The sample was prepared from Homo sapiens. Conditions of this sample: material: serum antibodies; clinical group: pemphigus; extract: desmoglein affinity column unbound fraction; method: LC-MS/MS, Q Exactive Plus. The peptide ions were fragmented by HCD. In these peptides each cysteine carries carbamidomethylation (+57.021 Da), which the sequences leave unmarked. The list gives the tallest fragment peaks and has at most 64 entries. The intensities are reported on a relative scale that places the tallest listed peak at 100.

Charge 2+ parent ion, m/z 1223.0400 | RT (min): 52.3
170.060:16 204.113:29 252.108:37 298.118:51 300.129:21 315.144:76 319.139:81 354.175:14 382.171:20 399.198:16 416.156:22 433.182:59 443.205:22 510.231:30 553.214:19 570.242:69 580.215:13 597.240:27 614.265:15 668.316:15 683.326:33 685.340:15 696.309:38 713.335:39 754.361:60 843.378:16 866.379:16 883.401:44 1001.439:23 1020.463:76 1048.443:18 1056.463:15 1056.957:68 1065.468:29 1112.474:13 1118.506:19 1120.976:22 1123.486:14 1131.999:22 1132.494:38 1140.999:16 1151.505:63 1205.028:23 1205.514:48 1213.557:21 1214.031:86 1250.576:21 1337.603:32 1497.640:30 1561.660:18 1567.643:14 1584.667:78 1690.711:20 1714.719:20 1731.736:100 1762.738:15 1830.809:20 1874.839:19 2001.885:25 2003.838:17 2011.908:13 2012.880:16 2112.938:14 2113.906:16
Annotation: 252.108 internal-HN; 298.118 b(2)-NH3; 300.129 internal-QGN; 315.144 b(2); 319.139 y(2); 399.198 internal-QGNV; 416.156 y(3)-NH3; 433.182 y(3); 443.205 b(3); 553.214 y(4)-NH3; 570.242 y(4); 597.240 b(5)-NH3; 614.265 b(5); 683.326 y(5); 685.340 a(6); 696.309 b(6)-NH3; 713.335 b(6); 754.361 y(6); 843.378 b(7)-NH3; 866.379 y(14) 2+; 883.401 y(7); 1001.439 y(17) 2+; 1020.463 y(8); 1056.463 y(18)-H2O 2+; 1056.957 y(18)-NH3 2+; 1065.468 y(18) 2+; 1120.976 y(19)-NH3 2+; 1123.486 b(19)-NH3 2+; 1131.999 b(19) 2+; 1132.494 b(19) 2+ isotope; 1151.505 y(9); 1214.031 parent-NH3 2+; 1250.576 y(10); 1337.603 y(11); 1497.640 y(12); 1561.660 b(13); 1567.643 y(13)-NH3; 1584.667 y(13); 1690.711 b(14); 1714.719 y(14)-NH3; 1731.736 y(14); 1830.809 y(15); 1874.839 b(16); 2001.885 y(17); 2011.908 b(17)
Proposed peptide: WQQGNVFSCSVMHEALHNHY selected as M+1
Est. probability: 90%
PTMs: only the fixed ones; Share of listed intensity explained: 82%; Observed mass: 2444.065 Da (M+1 peak)